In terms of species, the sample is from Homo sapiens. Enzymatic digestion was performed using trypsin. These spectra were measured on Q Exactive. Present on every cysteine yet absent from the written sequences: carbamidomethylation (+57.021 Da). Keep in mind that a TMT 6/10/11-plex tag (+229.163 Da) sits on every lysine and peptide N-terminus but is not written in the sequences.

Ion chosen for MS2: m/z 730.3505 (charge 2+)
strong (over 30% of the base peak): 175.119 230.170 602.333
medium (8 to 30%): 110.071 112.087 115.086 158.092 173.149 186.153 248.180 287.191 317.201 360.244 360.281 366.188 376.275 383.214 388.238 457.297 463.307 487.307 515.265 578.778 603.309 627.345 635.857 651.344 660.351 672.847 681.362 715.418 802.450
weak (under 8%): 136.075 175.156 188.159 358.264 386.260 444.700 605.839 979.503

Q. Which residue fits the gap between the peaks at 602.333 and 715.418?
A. That is a gap of 113.085, so it matches leucine or isoleucine (L/I) (residue mass 113.084).

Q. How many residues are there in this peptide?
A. Peptide length = 10 residues.

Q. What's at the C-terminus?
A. Arginine (R).

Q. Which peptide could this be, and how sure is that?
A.
1. SAVDLSCS[Phospho]RR [0.95]
2. SAVDLS[Phospho]CSRR [0.05]

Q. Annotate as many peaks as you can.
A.
| m/z | ion |
|---|---|
| 230.17 | whole tag |
| 175.12 | y1 |
| 602.33 | b4 |
| 317.20 | b1 |
| 388.24 | b2 |
| 715.42 | b5 |
| 112.09 | Imm-R-NH3 |
| 681.36 | p-H3PO4++ |
| 487.31 | b3 |
| 360.24 | a2 |
| 158.09 | y1-NH3 |
| 802.45 | b6 |

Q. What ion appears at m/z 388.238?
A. The peak at m/z 388.238 belongs to b2, i.e. the first 2 residues (SA), charge 1+.

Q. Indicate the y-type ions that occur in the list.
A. y1.

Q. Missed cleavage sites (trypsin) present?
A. No cut occurred after R9, so the count is 1.